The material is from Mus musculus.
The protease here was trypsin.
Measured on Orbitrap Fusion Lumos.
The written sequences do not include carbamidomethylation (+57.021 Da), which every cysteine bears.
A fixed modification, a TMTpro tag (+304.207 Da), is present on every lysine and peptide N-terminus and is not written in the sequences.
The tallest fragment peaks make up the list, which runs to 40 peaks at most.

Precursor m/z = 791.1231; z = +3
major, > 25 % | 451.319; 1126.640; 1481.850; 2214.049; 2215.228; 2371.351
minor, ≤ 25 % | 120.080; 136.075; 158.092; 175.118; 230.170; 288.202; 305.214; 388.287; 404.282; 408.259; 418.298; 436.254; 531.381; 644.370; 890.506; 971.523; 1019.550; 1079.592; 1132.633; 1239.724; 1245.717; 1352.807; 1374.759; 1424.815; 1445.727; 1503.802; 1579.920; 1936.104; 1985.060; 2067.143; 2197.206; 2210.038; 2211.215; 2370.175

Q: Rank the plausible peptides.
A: MKEEIIEVFVQELR
Chance of being right: 99%

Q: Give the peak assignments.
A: y1 at 175.118 | y2 at 288.202 | y5 at 644.370 | y7 at 890.506 | y8 at 1019.550 | y9 at 1132.633 | y10 at 1245.717 | y11 at 1374.759 | y12 at 1503.802 | y13 at 1936.104 | b1 at 436.254 | b4 at 1126.640 | b5 at 1239.724 | b6 at 1352.807 | b7 at 1481.850 | y1-17 at 158.092 | b12-17 at 2067.143 | a1 at 408.259 | p at 2371.351 | imm F at 120.080 | tag ion at 305.214

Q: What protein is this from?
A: Vasodilator-stimulated phosphoprotein (Vasp, P70460), residues 357 to 370.

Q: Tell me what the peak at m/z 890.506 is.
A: What appears at m/z 890.506 is y7, namely the last 7 residues (VFVQELR), charge 1+.